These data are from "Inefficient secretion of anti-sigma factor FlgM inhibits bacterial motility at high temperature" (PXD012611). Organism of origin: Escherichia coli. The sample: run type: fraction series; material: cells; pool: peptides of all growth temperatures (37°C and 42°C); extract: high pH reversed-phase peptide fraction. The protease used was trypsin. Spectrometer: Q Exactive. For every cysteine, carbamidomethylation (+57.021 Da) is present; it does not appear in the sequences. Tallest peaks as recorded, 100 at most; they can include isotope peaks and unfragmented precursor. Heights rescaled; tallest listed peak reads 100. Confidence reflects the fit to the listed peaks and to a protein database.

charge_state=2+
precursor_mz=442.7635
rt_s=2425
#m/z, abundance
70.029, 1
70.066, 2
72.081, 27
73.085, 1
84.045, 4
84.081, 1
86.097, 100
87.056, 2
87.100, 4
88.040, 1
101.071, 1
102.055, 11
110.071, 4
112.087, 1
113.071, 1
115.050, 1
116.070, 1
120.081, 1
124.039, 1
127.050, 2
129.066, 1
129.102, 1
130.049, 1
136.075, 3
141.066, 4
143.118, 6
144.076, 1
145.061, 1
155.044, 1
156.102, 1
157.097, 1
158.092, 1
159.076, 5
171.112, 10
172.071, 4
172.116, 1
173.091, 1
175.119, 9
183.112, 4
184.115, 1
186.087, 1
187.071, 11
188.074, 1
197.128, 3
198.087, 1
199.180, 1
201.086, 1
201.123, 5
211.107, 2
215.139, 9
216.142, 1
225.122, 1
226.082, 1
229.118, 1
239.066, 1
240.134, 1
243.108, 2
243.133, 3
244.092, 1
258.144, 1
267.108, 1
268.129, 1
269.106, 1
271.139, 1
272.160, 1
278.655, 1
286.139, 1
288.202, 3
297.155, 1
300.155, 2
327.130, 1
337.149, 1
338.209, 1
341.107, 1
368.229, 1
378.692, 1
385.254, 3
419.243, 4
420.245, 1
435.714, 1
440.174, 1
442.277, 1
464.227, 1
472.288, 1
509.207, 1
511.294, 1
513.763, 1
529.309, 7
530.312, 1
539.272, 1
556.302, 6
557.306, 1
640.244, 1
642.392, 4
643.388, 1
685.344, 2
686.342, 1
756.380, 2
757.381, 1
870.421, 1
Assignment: ELLGSPLR (prob. 0.99)
Modifications: none | Formula: C39H69N11O12 | Monoisotopic mass: 883.5127 Da | Precursor error: -0.3 ppm | Bonds covered: 6 of 7 | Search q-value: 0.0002
Interpreted peaks: 86.097: L/I immonium | 102.055: a1 | 171.112: int. LG | 175.119: y1 | 215.139: a2 | 529.309: y5 | 143.118: int. LG-CO | 84.045: E-H2O immonium | 642.392: y6 | 87.100: L/I immonium 13C | 288.202: y2 | 243.133: b2 | 385.254: y3 | 70.066: P immonium | 127.050: int. GS-H2O | 158.092: y1-NH3 | 472.288: y4 | 225.122: b2-H2O | 368.229: y3-NH3 | 258.144: int. LGS | 530.312: y5 13C | 240.134: int. LGS-H2O | 112.087: R-NH3 immonium | 511.294: y5-H2O | 172.116: int. LG 13C | 338.209: b3-H2O | 145.061: int. GS | 216.142: a2 13C